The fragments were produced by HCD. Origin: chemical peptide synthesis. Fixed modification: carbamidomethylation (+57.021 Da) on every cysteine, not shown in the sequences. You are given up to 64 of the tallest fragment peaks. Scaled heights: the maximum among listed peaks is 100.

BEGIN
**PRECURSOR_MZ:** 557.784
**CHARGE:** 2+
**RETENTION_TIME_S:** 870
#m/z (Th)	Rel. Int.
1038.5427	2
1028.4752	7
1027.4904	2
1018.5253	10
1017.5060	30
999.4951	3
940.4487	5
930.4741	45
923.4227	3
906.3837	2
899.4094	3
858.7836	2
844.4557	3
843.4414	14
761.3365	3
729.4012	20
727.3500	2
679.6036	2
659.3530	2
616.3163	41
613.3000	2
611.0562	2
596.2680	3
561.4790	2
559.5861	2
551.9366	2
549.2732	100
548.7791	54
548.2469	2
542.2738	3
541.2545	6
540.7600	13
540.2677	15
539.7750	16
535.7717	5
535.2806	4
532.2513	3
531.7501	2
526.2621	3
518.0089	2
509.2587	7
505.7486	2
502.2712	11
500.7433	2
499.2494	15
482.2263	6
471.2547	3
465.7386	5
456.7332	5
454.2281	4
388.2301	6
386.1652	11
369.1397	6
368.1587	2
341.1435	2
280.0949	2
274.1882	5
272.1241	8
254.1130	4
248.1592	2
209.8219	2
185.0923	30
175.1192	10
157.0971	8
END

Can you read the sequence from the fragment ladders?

The precursor's neutral mass is 1113.553 Da, given m/z 557.784 and charge 2+.

y series | from C-terminus | start H2O + H+ (19.018):
y1 175.1192: +156.1014 = R
y2 274.1882: +99.0690 = V
y3 388.2301: +114.0419 = N
y4 502.2712: +114.0411 = N
y5 616.3163: +114.0451 = N
y6 729.4012: +113.0849 = L/I
y7 843.4414: +114.0402 = N
y8 930.4741: +87.0327 = S
y9 1017.5060: +87.0319 = S
Between the last y ion and the whole peptide (MH+): 97.05 = P

b series from the N-terminal end, starting value H+ (1.007):
b2 185.0923: +184.0850 = a gap that may be P + S (this step gives no order)
b3 272.1241: +87.0318 = S
b4 386.1652: +114.0411 = N
b5 499.2494: +113.0842 = L/I
b6 613.3000: +114.0506 = N
b 940.4487: +327.1487 = unidentified residues
MH+ less water exceeds the last b ion by 156.10, corresponding to R

Matched to PSSNLNNNVR, 1113.553 Da calc. The mass differences alone cannot distinguish L from I.

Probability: 0.99
Matched peaks: 157.0971 is a2 | 175.1192 is y1 | 185.0923 is b2 | 254.1130 is b3-H2O | 272.1241 is b3 | 274.1882 is y2 | 368.1587 is b4-H2O | 369.1397 is b4-NH3 | 386.1652 is b4 | 388.2301 is y3 | 456.7332 is y8-H2O++ | 465.7386 is y8++ | 471.2547 is a5 | 482.2263 is b5-NH3 | 499.2494 is b5 | 500.7433 is y9-NH3++ | 502.2712 is y4 | 509.2587 is y9++ | 548.7791 is precursor-H2O++ | 549.2732 is precursor-NH3++ | 596.2680 is b6-NH3 | 613.3000 is b6 | 616.3163 is y5 | 729.4012 is y6 | 843.4414 is y7 | 923.4227 is b9-NH3 | 930.4741 is y8 | 940.4487 is b9 | 999.4951 is y9-H2O | 1017.5060 is y9